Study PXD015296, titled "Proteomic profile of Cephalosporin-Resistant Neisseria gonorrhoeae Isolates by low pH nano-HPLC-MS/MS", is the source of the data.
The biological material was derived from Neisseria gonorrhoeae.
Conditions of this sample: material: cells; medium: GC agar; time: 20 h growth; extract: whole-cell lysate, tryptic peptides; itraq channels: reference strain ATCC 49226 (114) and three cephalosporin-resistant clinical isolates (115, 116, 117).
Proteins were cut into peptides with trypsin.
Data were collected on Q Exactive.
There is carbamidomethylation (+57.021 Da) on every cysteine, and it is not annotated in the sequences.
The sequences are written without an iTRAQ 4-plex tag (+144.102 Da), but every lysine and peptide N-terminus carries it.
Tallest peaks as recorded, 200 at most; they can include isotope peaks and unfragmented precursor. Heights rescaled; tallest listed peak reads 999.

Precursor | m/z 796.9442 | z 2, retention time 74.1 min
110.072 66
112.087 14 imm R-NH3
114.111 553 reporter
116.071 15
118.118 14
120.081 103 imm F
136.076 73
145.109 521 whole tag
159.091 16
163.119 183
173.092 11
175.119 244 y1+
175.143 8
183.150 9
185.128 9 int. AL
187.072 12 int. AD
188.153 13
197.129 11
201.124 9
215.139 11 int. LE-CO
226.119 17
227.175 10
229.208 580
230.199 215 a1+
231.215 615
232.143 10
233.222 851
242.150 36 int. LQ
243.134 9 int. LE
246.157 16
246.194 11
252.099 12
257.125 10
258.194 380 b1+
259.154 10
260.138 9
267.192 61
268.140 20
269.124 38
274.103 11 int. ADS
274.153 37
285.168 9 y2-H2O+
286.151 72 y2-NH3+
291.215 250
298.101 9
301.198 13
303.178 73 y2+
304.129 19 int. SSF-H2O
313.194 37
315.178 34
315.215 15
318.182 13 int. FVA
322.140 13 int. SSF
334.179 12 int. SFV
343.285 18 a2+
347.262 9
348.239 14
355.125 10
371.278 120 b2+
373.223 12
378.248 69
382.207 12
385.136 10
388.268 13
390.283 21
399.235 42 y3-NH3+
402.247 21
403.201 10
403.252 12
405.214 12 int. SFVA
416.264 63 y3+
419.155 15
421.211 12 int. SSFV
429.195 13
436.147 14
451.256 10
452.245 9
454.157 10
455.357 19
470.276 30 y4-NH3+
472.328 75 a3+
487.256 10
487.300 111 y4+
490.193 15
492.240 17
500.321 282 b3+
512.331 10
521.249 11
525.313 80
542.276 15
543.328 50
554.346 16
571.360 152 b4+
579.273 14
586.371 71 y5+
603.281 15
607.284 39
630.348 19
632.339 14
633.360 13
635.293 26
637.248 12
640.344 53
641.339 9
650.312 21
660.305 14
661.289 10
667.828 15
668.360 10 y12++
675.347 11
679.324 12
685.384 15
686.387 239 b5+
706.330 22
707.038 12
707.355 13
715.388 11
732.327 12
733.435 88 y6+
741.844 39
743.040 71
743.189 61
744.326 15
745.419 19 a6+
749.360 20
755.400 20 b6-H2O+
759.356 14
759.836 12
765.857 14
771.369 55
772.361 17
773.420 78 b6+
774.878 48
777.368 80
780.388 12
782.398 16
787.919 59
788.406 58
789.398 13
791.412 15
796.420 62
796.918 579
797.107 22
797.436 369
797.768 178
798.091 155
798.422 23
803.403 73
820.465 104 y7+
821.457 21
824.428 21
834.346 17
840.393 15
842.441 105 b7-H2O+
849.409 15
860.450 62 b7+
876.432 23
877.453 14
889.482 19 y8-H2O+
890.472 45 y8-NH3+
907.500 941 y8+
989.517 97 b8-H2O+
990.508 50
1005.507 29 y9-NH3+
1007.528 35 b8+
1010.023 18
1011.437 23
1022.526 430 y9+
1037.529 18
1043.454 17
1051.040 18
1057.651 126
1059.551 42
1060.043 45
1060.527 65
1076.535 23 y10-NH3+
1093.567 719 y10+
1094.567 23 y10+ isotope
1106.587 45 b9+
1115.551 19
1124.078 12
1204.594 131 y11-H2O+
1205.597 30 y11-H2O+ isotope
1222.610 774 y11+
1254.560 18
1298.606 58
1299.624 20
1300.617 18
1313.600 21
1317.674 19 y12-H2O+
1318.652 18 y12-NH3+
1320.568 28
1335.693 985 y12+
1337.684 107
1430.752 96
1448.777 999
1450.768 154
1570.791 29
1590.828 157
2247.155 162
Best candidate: LLEADSSFVALQR
Match confidence: confident
Molecular formula: C68[13C]3H117N18[15N]O22
Calculated mass: 1591.8692 Da
Error: +2.9 ppm
Matched intensity: 50%
Bonds covered: 12 of 12
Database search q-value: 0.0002
Observed mass: 1591.874 Da
Order not fixed by the main ion series: none